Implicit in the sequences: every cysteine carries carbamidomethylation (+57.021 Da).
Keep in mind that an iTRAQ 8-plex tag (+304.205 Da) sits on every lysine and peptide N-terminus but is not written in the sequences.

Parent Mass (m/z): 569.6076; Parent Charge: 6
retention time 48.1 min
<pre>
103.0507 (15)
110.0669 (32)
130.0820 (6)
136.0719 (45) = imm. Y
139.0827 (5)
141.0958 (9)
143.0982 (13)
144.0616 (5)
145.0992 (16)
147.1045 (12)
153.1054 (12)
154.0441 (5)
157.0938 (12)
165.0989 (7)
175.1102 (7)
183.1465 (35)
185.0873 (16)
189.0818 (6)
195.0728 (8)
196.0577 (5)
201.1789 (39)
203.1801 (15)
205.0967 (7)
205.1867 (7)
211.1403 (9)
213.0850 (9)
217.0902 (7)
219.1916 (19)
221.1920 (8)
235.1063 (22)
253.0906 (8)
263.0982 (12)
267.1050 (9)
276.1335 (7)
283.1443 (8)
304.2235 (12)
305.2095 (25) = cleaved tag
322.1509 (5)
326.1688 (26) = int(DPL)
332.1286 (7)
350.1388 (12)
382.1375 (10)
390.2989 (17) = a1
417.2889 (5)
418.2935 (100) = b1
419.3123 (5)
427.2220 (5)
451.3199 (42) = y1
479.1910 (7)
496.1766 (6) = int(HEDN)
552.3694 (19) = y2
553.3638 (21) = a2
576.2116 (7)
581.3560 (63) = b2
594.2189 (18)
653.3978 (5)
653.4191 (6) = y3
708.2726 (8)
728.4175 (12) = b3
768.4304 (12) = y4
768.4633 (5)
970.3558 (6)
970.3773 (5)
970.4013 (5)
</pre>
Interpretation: LYFQTMDPDHEDNFDFDPLDTTK, high
Modified residues: only the fixed ones
Calculated mass: 3411.6067 Da
Error: -1.4 ppm
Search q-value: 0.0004
Protein: Catalase (Ahy_A08g037744, A0A445BRP0)
Protein positions: 269-291
Taxon: Arachis hypogaea
Residues the ladder does not order: Q4-L19

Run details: The biological material was derived from Arachis hypogaea. Experimental condition: run type: fraction series; material: shell; extract: high-pH reversed-phase peptide fraction; itraq channels: mixed treatment conditions. Digestion of the proteins employed trypsin. The instrument in this experiment was TripleTOF 5600.